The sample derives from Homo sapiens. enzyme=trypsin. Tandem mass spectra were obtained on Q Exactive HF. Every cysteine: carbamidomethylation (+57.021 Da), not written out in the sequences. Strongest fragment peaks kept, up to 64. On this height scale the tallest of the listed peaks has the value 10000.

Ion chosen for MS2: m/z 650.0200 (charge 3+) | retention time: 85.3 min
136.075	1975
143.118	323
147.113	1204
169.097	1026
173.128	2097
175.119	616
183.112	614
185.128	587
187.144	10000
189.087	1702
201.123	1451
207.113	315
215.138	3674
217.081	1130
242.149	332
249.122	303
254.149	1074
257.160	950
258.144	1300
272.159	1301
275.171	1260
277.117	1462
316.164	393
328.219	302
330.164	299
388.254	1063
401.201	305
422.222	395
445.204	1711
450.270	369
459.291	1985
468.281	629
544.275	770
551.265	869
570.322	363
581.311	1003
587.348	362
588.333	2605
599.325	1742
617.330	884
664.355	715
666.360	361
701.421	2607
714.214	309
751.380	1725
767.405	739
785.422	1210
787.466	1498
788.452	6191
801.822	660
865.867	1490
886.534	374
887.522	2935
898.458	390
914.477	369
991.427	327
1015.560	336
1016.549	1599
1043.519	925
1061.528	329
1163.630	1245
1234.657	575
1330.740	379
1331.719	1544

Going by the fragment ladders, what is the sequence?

For the precursor at m/z 650.0200 in charge state 3+, the neutral mass is 1947.038 Da.

y-ion series, C-terminus onward, starting at 19.018 (water plus a proton):
y1 147.113: +128.095 = K
y2 275.171: +128.058 = Q
y3 388.254: +113.083 = L/I
y4 459.291: +71.037 = A
y5 588.333: +129.042 = a mass that would fit E
y6 701.421: +113.088 = L/I
y7 788.452: +87.031 = S
y8 887.522: +99.070 = V
y9 1016.549: +129.027 = E
y10 1163.630: +147.081 = F
y11 1234.657: +71.027 = A
y12 1331.719: +97.062 = P
Final y -> MH+: 616.33 = a gap, not read here

Reading the b ions from the N-terminus, with a proton (1.007) as the start:
b2 215.138: +214.131 = a gap (could be L/I + T, in either order)
b3 328.219: +113.081 = L/I
b? 617.330: +289.111 = a gap, not read here
b? 785.422: +168.092 = a gap (could be A + P, in either order)
b? 1061.528: +276.106 = a gap (could be E + F, in either order)

Result: [214.131 Da]L[289.111 Da]PAFEVSL[129.042 Da]ALQK, incomplete where a mass is shown. L stands for leucine or isoleucine, which have the same mass.

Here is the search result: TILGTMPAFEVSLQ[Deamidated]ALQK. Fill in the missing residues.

214.131 Da is TI, whose residues add up to 214.132.
289.111 Da is GTM, whose residues add up to 289.110.
129.042 Da is Q[Deamidated], whose residues add up to 129.043.
Whole peptide: calculated 1947.039 Da, measured 1947.038.

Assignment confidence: firm
What each peak is: y1 = 147.113, y2 = 275.171, y3 = 388.254, y4 = 459.291, y5 = 588.333, y6 = 701.421, y7 = 788.452, y8 = 887.522, y9 = 1016.549, y10 = 1163.630, y11 = 1234.657, y12 = 1331.719, y12++ = 666.360, b2 = 215.138, b3 = 328.219, b6 = 617.330, b8 = 785.422, b10 = 1061.528, y2-H2O = 257.160, y2-NH3 = 258.144, b5-H2O = 468.281, b6-H2O = 599.325, b8-H2O = 767.405, b9-H2O = 914.477, b10-H2O = 1043.519, a2 = 187.144, int(PA) = 169.097, int(SL-CO) = 173.128, int(SL-H2O) = 183.112, int(AL) = 185.128, int(SL) = 201.123, int(LQ) = 242.149, int(FE-CO) = 249.122, int(LGT-H2O) = 254.149, int(LGT) = 272.159, int(FE) = 277.117, int(PAF) = 316.164, int(SLQ[Deamidated]) = 330.164, int(SLQ[Deamidated]A) = 401.201, int(PAFE) = 445.204, int(PAFEV) = 544.275